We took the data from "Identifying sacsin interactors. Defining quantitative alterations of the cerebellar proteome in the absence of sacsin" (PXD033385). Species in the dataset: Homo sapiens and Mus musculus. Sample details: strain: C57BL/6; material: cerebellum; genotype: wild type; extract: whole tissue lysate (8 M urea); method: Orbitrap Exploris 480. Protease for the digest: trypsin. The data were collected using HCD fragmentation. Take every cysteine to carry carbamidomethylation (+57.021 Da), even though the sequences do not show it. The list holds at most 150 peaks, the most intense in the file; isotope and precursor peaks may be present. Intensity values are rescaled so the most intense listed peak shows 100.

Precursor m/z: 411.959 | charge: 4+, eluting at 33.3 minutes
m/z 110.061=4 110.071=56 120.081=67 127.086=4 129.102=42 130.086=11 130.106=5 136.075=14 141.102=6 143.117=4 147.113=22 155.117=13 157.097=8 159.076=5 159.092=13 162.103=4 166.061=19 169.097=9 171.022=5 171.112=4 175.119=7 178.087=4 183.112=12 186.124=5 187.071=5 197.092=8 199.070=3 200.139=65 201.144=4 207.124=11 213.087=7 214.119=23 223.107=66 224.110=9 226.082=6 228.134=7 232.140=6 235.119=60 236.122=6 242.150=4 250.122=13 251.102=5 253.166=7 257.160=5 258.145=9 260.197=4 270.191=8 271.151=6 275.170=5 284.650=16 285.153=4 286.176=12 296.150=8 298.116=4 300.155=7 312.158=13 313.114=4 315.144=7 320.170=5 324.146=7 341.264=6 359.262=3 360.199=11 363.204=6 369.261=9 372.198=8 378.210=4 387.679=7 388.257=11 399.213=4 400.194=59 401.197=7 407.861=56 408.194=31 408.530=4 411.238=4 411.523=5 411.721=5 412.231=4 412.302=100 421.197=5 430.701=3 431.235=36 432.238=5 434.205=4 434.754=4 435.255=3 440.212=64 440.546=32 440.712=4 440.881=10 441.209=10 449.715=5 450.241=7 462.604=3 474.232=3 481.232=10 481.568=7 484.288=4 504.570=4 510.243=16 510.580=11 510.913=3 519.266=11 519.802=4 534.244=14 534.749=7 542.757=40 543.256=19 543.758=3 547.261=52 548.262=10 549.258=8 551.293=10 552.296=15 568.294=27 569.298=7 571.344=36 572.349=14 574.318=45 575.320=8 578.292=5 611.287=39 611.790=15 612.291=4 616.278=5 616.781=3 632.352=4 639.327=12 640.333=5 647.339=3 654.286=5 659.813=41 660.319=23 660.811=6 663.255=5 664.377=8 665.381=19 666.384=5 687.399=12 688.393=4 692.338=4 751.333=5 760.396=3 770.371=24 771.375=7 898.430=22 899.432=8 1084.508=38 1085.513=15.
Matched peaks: 175.119 y1, 232.140 y2, 360.199 y3, 431.235 y4, 568.294 y5, 284.650 y5++, 639.327 y6, 320.170 y6++, 770.371 y7, 898.430 y8, 449.715 y8++, 1084.508 y9, 542.757 y9++, 611.287 y10++, 407.861 y10+++, 659.813 y11++, 440.212 y11+++, 214.119 b2, 441.209 y8-NH3++, 534.244 y9-NH3++, 197.092 b2-NH3, 186.124 a2, 421.197 int PHW, 549.258 int PHWQ, 751.333 int PHWQMA, 110.071 H immonium, 159.092 W immonium, 285.153 y5++ 13C, 408.194 y10+++ 13C, 408.530 y10+++ 13C2, 432.238 y4 13C, 440.546 y11+++ 13C, 440.881 y11+++ 13C2, 534.749 y9-NH3++ 13C, 543.256 y9++ 13C, 543.758 y9++ 13C2, 569.298 y5 13C, 611.790 y10++ 13C, 612.291 y10++ 13C2, 640.333 y6 13C, 660.319 y11++ 13C, 771.375 y7 13C, 899.432 y8 13C, 1085.513 y9 13C
Proposed sequence: VNIPHWQMAHAQGR, 0.99
Chemical formula: C72H109N25O18S | Share of listed intensity explained: 39% | Cleavages seen: 12 of 13 | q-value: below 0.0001 | Measured neutral mass: 1643.807 Da